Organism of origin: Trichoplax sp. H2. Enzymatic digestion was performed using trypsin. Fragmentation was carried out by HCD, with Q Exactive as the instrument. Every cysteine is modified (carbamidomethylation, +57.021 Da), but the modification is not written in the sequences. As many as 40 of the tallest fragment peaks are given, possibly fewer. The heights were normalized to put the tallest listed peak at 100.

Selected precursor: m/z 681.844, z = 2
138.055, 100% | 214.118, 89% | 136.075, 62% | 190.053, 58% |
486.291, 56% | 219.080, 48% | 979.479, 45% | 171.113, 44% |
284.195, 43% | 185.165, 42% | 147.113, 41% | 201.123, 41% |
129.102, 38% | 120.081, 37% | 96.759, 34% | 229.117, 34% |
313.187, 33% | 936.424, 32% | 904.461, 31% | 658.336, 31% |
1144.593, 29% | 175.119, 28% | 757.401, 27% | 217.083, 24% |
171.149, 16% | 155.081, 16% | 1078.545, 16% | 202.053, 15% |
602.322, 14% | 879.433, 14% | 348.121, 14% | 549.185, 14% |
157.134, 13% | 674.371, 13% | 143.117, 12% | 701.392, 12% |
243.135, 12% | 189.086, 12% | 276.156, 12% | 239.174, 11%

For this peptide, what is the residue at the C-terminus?
Residue: lysine (K).

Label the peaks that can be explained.
- y1, 147.11
- y2, 276.16
- y4, 486.29
- y6, 658.34
- y7, 757.40
- y8, 904.46
- b2, 229.12
- y1-H2O, 129.10
- a2, 201.12
- immonium F, 120.08

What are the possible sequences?
LDETFVGDPLEK (99%)

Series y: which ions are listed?
y1, y2, y4, y6, y7 and y8.

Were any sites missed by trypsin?
No, none.

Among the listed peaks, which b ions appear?
b2.